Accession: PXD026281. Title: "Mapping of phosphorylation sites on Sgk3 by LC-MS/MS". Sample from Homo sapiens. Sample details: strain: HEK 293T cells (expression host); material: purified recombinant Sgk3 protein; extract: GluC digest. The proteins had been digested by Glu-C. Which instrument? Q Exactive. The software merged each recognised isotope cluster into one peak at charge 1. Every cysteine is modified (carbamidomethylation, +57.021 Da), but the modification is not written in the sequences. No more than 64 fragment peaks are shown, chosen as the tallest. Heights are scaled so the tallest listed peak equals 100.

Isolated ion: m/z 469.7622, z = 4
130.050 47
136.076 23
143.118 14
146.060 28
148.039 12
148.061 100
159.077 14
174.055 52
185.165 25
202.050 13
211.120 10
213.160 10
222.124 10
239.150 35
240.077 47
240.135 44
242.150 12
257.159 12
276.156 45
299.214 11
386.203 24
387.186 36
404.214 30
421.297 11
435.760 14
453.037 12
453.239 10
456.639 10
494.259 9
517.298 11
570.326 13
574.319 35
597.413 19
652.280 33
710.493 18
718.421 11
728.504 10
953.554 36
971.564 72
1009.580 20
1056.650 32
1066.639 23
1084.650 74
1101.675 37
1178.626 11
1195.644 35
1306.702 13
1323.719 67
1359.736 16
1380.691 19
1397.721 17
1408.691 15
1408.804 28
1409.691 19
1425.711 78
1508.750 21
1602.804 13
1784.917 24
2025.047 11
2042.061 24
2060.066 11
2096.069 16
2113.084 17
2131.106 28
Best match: ARLKKSADTLW(diox)GIQKE
Probability: 0.90
Precursor mass error: -0.9 ppm | Share of listed intensity explained: 38% | Backbone bonds with an ion: 9 of 15 | Source protein: L-lactate dehydrogenase A chain (LDHA, P00338) | Organism: Homo sapiens | Stretches of unproven order: A1-K5, S6-D8
Annotated peaks:
148.061,y1
276.156,y2
404.214,y3
517.298,y4
574.319,y5
453.239,y7^2
299.214,b5^2
435.760,b8^2
971.564,b9
1084.650,b10
1359.736,b12
130.050,y1-18
386.203,y3-18
387.186,y3-17
211.120,b2-17
953.554,b9-18
1066.639,b10-18
1056.650,a10